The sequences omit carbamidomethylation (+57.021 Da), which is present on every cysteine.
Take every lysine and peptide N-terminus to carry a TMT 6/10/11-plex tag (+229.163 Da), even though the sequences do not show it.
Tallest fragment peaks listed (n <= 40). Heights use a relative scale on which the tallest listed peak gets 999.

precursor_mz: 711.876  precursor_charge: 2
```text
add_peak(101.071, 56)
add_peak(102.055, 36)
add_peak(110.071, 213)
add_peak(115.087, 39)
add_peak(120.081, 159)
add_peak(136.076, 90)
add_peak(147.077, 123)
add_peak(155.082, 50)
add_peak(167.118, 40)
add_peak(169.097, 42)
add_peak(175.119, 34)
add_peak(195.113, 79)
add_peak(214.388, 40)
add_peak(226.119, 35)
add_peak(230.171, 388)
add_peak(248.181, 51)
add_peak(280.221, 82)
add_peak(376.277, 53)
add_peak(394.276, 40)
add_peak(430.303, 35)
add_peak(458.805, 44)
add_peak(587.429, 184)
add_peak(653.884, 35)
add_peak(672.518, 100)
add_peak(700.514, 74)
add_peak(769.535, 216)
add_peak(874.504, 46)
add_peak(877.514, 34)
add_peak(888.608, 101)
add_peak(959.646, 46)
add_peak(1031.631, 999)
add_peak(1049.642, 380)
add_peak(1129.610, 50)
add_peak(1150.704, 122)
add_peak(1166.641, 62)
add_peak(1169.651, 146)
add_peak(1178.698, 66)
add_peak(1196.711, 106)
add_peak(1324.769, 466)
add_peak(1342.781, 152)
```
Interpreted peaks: b5-H3PO4 = 1031.631, tag ion = 230.171, b3-H3PO4 = 769.535, b1 = 587.429, imm. F = 120.081, y1 = 147.077, a2 = 672.518, b2 = 700.514, b6-H3PO4 = 1178.698, imm. Q = 101.071, b5 = 1129.610, b4-H3PO4++ = 458.805
Match: KLS[Phospho]FDFQ, 99%
Calculated mass: 1421.7362 Da
Intensity explained: 48%
Cleavages seen: 4 of 6
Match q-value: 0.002
Protein: Tryptophan--tRNA ligase, cytoplasmic (WARS1, P23381)
Measured neutral mass: 1421.737 Da
Residues whose order the peaks leave open: S3-D5

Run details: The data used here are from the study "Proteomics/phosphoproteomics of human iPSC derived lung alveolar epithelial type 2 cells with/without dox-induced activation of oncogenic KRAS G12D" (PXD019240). The sample derives from Homo sapiens. Sample conditions: strain: iPSC line with NKX2-1 GFP and SFTPC tdTomato reporters; material: iPSC-derived alveolar epithelial type 2 cells; genotype: doxycycline-inducible KRAS G12D in AAVS1; extract: phosphopeptide enrichment; tmt mix: doxycycline vs vehicle. Protease: trypsin. The measurements were made on Q Exactive HF-X. These are deconvoluted peaks, so an ion of higher charge, the precursor included, can appear at its 1+ m/z.